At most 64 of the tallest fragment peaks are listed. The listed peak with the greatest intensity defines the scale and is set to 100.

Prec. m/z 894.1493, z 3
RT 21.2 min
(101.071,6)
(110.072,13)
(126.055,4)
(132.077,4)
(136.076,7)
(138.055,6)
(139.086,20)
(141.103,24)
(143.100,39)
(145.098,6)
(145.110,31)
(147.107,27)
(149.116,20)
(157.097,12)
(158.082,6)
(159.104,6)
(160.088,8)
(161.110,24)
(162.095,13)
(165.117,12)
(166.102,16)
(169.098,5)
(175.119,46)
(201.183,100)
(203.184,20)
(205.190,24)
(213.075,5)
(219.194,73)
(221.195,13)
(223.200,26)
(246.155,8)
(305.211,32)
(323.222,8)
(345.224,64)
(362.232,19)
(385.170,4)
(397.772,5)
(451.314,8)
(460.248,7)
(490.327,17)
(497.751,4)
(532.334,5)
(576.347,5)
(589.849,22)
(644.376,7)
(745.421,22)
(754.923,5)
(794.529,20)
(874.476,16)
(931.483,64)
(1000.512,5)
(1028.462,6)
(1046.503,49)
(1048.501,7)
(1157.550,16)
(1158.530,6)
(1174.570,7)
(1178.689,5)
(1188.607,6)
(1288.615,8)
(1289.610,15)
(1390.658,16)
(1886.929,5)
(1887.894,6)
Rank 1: (itraq8)-GK(itraq8)PATDITNQN(deam)GETALDVAR, probability 0.99
Modified residues: an iTRAQ 8-plex tag on the N-terminus, an iTRAQ 8-plex tag on K2 and deamidation on N11; Matched intensity: 39%; Residues whose order the peaks leave open: P3-T5, I7-T8, A15-L16
Interpreted peaks:
(101.071,6) <imm. Q>
(110.072,13) <none>
(126.055,4) <none>
(132.077,4) <none>
(136.076,7) <none>
(138.055,6) <none>
(139.086,20) <none>
(141.103,24) <none>
(143.100,39) <none>
(145.098,6) <none>
(145.110,31) <none>
(147.107,27) <none>
(149.116,20) <none>
(157.097,12) <none>
(158.082,6) <none>
(159.104,6) <none>
(160.088,8) <none>
(161.110,24) <none>
(162.095,13) <none>
(165.117,12) <none>
(166.102,16) <none>
(169.098,5) <none>
(175.119,46) <y1>
(201.183,100) <none>
(203.184,20) <none>
(205.190,24) <none>
(213.075,5) <none>
(219.194,73) <none>
(221.195,13) <none>
(223.200,26) <none>
(246.155,8) <y2>
(305.211,32) <intact tag>
(323.222,8) <none>
(345.224,64) <y3>
(362.232,19) <b1>
(385.170,4) <internal PATD>
(397.772,5) <b2++>
(451.314,8) <none>
(460.248,7) <y4>
(490.327,17) <none>
(497.751,4) <none>
(532.334,5) <b5++>
(576.347,5) <none>
(589.849,22) <b6++>
(644.376,7) <y6>
(745.421,22) <y7>
(754.923,5) <none>
(794.529,20) <b2>
(874.476,16) <y8>
(931.483,64) <y9>
(1000.512,5) <none>
(1028.462,6) <none>
(1046.503,49) <y10>
(1048.501,7) <none>
(1157.550,16) <y11-NH3>
(1158.530,6) <none>
(1174.570,7) <y11>
(1178.689,5) <b6>
(1188.607,6) <none>
(1288.615,8) <y12>
(1289.610,15) <none>
(1390.658,16) <none>
(1886.929,5) <y18>
(1887.894,6) <none>

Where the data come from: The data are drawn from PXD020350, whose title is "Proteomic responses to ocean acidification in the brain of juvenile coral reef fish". organism=Acanthochromis polyacanthus. Enzyme: trypsin. The experiment used Q Exactive HF as its mass spectrometer.